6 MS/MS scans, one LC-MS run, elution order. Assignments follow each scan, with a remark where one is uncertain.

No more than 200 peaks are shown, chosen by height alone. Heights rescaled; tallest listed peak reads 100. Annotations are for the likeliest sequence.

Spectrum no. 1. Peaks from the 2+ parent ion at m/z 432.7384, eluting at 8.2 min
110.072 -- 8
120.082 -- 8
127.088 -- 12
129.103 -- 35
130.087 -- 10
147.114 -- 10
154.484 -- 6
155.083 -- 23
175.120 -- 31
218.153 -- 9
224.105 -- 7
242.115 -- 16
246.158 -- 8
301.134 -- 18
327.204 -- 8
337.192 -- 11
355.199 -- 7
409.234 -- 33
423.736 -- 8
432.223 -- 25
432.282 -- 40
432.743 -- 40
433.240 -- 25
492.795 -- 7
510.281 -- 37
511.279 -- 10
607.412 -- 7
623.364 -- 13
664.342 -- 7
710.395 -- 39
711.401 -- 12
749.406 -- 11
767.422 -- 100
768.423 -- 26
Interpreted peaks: y7 767.422; parent 2+ 432.743; y6 710.395; y4 510.281; y3 409.234; y1 175.120; y7 13C 768.423; b2 155.083; b3 242.115; y5 623.364; a2 127.088; y6 13C 711.401; b4-H2O 337.192; y7-H2O 749.406; parent-H2O 2+ 423.736; immonium H 110.072; a4 327.204; b4 355.199; b3-H2O 224.105
Shortlist: {"PGSITPHR": "99%"}
Mods: none | Error: +1.0 ppm | Cleavages seen: 6 of 7 | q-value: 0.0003 | Neutral mass: 863.462 Da | Order taken from the database: P6-H7

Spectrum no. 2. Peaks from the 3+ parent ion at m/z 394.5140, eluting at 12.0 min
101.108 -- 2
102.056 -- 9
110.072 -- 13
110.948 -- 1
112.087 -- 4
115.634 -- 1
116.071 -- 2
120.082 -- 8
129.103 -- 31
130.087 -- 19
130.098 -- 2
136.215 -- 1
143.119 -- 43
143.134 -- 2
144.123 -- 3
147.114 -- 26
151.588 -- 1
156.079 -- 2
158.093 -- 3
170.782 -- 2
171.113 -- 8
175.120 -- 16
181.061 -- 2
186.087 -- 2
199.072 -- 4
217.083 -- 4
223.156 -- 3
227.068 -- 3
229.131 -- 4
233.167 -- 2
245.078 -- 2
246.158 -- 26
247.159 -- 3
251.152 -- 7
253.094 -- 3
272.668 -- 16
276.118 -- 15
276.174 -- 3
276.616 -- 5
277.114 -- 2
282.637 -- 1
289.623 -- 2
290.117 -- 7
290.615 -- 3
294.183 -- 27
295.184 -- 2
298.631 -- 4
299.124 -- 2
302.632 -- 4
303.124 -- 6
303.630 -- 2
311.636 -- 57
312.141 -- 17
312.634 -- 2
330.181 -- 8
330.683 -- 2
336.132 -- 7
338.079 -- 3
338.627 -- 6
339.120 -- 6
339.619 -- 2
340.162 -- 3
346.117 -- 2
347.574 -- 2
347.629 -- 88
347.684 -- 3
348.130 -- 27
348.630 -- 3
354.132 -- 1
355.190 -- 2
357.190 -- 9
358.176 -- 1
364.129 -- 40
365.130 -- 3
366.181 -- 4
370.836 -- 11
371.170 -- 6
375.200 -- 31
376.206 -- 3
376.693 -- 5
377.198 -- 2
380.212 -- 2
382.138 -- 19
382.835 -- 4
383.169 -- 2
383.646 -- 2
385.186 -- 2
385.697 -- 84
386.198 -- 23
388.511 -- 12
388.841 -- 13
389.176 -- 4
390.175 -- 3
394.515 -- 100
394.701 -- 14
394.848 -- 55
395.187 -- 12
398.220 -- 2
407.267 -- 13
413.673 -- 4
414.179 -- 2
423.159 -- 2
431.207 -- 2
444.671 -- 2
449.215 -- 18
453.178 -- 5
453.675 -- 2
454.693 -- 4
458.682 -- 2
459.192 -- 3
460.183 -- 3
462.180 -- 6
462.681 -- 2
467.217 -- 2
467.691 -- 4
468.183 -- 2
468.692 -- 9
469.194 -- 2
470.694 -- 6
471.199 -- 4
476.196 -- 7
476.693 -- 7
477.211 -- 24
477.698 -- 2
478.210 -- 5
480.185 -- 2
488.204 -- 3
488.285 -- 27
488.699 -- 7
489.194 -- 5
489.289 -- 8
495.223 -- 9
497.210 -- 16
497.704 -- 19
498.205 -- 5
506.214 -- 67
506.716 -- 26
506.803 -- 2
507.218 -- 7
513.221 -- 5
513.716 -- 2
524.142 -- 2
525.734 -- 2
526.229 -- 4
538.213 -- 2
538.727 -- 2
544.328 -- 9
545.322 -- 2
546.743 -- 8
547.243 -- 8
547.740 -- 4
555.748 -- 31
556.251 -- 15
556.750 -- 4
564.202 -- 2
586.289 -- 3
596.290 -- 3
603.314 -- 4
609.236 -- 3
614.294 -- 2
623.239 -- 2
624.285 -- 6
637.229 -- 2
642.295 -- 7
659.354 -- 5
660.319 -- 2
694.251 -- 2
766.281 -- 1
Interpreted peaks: none
Shortlist: unknown
Neutral mass: 1180.520 Da

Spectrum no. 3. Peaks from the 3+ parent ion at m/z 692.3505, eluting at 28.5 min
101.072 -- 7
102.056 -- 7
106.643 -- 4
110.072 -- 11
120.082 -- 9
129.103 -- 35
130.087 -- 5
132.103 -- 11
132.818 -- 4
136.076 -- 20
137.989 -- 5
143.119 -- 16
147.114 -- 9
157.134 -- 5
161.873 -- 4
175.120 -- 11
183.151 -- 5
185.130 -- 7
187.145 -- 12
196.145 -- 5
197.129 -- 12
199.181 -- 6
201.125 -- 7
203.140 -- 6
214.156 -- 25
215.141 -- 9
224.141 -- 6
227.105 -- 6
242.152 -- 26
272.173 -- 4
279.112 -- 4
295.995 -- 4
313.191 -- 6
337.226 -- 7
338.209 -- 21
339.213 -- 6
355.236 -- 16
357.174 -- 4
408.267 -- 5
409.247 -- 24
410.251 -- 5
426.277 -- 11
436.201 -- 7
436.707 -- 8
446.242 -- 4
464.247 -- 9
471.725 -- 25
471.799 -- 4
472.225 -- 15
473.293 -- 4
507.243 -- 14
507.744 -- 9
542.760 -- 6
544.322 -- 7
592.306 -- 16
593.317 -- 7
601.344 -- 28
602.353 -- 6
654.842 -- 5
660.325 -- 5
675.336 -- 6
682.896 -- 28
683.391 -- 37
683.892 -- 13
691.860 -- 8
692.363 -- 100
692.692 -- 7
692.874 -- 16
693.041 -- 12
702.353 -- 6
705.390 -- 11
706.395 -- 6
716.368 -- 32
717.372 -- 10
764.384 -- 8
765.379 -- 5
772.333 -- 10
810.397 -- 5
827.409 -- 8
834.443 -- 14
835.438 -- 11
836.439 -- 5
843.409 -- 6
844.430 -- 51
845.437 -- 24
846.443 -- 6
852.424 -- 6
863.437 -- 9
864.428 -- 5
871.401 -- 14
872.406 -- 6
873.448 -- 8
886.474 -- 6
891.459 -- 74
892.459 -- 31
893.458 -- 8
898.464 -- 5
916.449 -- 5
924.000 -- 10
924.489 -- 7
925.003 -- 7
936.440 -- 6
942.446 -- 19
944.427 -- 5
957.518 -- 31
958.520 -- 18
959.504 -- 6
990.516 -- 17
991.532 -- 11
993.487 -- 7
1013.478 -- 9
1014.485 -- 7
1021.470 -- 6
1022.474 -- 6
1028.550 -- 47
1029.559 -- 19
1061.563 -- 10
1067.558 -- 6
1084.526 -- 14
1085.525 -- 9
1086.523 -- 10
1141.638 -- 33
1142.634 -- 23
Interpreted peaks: y8 891.459; y17-NH3 2+ 844.430; y14 2+ 716.368; y8 13C 892.459; VAA internal 242.152; b9 2+ 471.725; b9 942.446; y9 990.516; y5 592.306; b9 2+ 13C 472.225; b11 1084.526; b8 871.401; y7 834.443; b10 2+ 507.243; immonium H 110.072; y1 175.120; y6 705.390; y10 1061.563; b11 13C2 1086.523; b7 772.333; b10 2+ 13C 507.744; y4 464.247; b10 1013.478; b11 13C 1085.525; y8-H2O 873.448; y8 13C2 893.458; y12-H2O 2+ 593.317; immonium Q 101.072; immonium E 102.056; b10 13C 1014.485; b8 2+ 436.201; VAAA internal 313.191; y6 13C 706.395; a8 843.409; b8 13C 872.406; b11 2+ 542.760; y4-H2O 446.242
Shortlist: {"TMHATTEVAAAVGEIQTSTR picked at isotope +1": "99%"}
Mods: none | Cleavages seen: 12 of 19 | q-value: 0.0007 | Neutral mass: 2074.030 Da (M+1 peak) | Order taken from the database: T1-T6, T17-T19

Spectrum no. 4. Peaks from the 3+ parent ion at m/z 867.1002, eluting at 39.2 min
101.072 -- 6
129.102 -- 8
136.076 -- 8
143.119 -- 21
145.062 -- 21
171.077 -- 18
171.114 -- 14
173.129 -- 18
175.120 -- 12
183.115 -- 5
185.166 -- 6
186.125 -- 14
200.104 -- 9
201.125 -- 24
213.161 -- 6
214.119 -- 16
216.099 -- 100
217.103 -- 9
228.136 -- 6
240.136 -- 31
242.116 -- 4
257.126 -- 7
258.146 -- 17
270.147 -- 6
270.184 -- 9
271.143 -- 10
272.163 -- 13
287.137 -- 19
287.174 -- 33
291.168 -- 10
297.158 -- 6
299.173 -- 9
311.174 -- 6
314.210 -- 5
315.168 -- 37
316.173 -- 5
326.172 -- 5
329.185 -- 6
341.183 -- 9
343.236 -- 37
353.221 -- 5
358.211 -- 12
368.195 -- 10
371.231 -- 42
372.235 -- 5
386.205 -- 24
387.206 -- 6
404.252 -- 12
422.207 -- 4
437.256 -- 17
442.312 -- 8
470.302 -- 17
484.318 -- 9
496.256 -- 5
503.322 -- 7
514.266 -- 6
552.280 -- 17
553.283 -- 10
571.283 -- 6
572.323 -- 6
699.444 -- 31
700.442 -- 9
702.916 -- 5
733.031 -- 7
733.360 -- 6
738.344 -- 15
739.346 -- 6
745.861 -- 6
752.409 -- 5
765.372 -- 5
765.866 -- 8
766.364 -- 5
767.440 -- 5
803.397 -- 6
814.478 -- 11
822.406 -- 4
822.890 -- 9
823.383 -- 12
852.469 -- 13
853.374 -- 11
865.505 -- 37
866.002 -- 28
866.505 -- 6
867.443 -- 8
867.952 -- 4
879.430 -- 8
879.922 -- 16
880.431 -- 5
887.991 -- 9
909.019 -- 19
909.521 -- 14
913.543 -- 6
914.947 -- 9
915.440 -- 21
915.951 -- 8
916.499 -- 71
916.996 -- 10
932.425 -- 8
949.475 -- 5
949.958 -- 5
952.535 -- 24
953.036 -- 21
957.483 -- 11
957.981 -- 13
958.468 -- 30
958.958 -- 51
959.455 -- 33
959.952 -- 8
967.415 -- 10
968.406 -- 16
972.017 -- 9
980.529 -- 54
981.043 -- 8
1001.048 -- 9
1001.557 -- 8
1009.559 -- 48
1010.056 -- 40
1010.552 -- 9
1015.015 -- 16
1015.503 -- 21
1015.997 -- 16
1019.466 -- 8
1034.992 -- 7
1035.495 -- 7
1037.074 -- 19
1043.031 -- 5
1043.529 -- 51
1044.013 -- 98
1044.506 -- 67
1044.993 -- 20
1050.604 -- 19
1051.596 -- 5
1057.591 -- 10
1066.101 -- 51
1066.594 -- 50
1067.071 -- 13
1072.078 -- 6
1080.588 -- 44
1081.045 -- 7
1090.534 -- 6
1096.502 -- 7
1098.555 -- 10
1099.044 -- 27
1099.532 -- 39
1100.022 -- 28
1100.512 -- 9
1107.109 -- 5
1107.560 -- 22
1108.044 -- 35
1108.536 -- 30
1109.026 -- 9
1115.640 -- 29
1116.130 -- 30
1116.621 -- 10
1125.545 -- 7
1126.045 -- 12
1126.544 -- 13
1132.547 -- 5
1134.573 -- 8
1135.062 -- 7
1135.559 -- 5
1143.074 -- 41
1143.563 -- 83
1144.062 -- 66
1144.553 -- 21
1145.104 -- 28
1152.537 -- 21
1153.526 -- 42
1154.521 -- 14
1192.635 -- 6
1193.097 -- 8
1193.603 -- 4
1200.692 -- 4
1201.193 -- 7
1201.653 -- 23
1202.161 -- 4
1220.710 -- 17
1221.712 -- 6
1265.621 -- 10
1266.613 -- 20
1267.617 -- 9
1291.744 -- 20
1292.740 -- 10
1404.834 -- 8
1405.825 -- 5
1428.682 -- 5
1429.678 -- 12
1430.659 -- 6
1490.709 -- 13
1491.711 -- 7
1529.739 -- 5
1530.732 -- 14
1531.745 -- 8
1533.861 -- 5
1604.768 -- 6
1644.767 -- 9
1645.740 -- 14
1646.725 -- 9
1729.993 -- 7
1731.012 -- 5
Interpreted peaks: b3 216.099; y19 2+ 1043.529; y10 1153.526; y21 2+ 1143.074; b4 315.168; a4 287.174; GLS-H2O internal 240.136; y17 2+ 958.468; y20-NH3 2+ 1099.044; b5 386.205; y20 2+ 1107.560; b21-H2O 2+ 1015.503; b2 145.062; y11 1266.613; y4 552.280; y3 437.256; GLS internal 258.146; b21-H2O 2+ 13C 1015.997; y8 968.406; y18 2+ 1015.015; y6 738.344; y13 1530.732; y10 13C 1154.521; LSA internal 272.163; y1 175.120; a5 358.211; y12 1429.678; y7 853.374; b5-H2O 368.195; y4 13C 553.283; y20-H2O 2+ 1098.555; y16 2+ 914.947; VAQ internal 299.173; y14 2+ 822.890; y11 13C 1267.617; y14 1644.767; b3 13C 217.103; y13 2+ 765.866; y13 13C 1531.745; y15 2+ 879.430; immonium Y 136.076; y21-NH3 2+ 1134.573; y19-NH3 2+ 1034.992; y9 1096.502; y19-NH3 2+ 13C 1035.495; AQG internal 257.126; GAV internal 228.136; b5 13C 387.206; b6 514.266; y6 13C 739.346; b7 571.283; b4-H2O 297.158; immonium Q 101.072; INT-H2O internal 311.174; INT internal 329.185; y13 2+ 13C 766.364; b4 13C 316.173; y17-H2O 2+ 949.475; b6-H2O 496.256; y17-NH3 2+ 949.958
Shortlist: {"SGAVAQGLSAINTYLGKN(+0.98)DADDYVR": "98%"}
Mods: deamidation on N18 | Error: +8.7 ppm | Cleavages seen: 21 of 24 | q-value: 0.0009 | Neutral mass: 2598.279 Da | Order taken from the database: S1-G2, A20-D21, Y23-V24

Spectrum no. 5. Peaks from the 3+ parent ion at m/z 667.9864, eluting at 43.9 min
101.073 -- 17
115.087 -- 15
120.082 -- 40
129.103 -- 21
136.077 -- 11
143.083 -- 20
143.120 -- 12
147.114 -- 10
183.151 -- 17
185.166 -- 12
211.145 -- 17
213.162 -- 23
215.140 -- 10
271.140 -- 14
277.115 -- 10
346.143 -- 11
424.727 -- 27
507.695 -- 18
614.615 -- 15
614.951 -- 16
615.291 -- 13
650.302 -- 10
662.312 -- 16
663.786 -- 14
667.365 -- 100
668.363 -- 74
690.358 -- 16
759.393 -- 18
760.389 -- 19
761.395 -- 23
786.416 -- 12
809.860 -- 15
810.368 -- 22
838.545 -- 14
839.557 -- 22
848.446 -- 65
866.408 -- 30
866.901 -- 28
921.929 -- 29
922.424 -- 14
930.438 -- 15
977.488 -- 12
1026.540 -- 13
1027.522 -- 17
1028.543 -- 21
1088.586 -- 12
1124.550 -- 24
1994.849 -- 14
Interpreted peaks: y15 2+ 866.408; y16-NH3 2+ 921.929; y14 2+ 13C 810.368; y1-H2O 129.103; b2 143.083; immonium Q 101.073; parent-NH3 3+ 662.312; a2 115.087; y16 2+ 930.438; y14 2+ 809.860; b3 271.140; y16-NH3 2+ 13C 922.424; y7-H2O 786.416; immonium Y 136.077; y1 147.114
Shortlist: {"AAQINAYDELAQVMIGEK plus a potassium ion in place of a proton (+37.956 Da), site not determined": "25%"}
Neutral mass: 2000.937 Da

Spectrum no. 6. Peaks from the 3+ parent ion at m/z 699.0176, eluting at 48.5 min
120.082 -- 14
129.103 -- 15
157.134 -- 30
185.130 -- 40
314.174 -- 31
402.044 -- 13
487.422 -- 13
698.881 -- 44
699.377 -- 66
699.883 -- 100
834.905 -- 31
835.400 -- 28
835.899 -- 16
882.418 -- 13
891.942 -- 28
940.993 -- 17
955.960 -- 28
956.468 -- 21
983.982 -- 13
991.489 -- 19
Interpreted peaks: none
Shortlist: unknown
Neutral mass: 2094.031 Da

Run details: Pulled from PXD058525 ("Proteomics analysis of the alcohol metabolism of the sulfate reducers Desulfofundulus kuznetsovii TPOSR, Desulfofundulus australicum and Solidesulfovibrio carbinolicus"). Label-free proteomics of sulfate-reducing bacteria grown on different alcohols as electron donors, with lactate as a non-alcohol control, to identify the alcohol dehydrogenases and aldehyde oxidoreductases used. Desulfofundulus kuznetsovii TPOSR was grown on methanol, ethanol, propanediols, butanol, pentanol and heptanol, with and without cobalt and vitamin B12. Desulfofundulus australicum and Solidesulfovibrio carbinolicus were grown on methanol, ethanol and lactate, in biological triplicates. Sample conditions: material: cells; genotype: wild type; treatment: electron donor: methanol; dose: 20 mM; medium: sulfate basal medium with cobalt and vitamin B12; time: mid-exponential phase. The peptides result from digestion with trypsin. The peptide ions were fragmented by HCD; the mass spectrometer was Orbitrap Exploris 480.